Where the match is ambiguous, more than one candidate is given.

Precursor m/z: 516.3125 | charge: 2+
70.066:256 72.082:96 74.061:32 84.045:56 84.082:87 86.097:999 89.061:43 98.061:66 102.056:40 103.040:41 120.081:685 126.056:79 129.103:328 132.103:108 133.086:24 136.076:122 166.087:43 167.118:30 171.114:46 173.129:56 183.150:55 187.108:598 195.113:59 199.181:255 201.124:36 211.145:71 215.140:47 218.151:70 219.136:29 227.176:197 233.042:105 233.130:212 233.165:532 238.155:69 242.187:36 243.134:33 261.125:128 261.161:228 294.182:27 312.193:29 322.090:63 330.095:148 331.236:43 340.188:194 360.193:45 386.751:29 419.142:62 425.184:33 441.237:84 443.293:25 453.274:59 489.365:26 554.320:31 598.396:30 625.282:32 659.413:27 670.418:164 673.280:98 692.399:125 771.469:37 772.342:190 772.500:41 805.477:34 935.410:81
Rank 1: FLTPLEIKA
Reliability: 0.90
Not ruled out: none close
Mods: none; Chemical formula: C50H82N10O13; Calculated monoisotopic mass: 1030.6063 Da; Mass error: +4.0 ppm; Share of listed intensity explained: 47%; Bonds covered: 4 of 8; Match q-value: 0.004; From protein: CD2-associated protein (CD2AP, Q9Y5K6); Protein positions: 563-571; Taxon: Homo sapiens; Neutral mass: 1030.610 Da; Residues whose order the peaks leave open: F1-L2, P4-E6, K8-A9
Annotated peaks: 70.066 is P immonium; 74.061 is T immonium; 84.045 is E-18 immonium; 84.082 is K-17 immonium; 86.097 is L/I immonium; 102.056 is E immonium; 120.081 is F immonium; 201.124 is y2-17; 218.151 is y2; 233.165 is a2; 261.161 is b2; 294.182 is internal LTP-18; 312.193 is internal LTP; 331.236 is y3; 340.188 is internal PLE; 441.237 is internal TPLE; 453.274 is internal PLEI; 670.418 is y6; 771.469 is y7

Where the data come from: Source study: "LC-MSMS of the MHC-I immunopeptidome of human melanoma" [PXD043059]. Material from Homo sapiens was analysed. The sample: extract: MHC class I immunoprecipitated peptides. Peptides analyzed as is, no protease digest. The peptides were measured on orbitrap.